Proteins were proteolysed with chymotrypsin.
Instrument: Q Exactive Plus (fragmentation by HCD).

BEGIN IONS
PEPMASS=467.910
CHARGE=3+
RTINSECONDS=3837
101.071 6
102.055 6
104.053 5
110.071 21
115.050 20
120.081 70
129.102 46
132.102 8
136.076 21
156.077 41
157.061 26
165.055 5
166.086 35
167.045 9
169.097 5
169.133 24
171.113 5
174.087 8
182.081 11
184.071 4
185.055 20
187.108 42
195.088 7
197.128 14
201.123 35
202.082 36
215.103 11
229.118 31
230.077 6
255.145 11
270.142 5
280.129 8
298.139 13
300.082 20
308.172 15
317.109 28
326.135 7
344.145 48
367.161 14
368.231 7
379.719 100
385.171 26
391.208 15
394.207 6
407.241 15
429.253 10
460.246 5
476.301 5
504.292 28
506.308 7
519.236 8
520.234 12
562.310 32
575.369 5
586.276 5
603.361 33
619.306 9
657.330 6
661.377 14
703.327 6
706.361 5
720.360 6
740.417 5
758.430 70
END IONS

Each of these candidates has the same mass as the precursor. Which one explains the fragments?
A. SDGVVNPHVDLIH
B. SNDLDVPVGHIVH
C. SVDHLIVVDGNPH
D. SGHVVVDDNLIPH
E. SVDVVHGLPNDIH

B, sequence SNDLDVPVGHIVH. The b and y ions that match come to 1 for A, 10 for B, 2 for C, 1 for D and 2 for E.

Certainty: 99%
Assignments: 156.08 y1 +H | 255.15 y2 +V | 368.23 y3 +I | 562.31 y5 +GH | 661.38 y6 +V | 758.43 y7 +P | 379.72 y7²⁺ | 429.25 y8²⁺ +V | 202.08 b2 +SN | 317.11 b3 +D | 184.07 b2-H2O | 185.06 b2-NH3 | 300.08 b3-NH3 | 174.09 a2 | 308.17 int. GHI | 344.15 int. DLD | 391.21 int. PVGH | 407.24 int. VGHI | 504.29 int. PVGHI | 603.36 int. PVGHIV | 110.07 imm H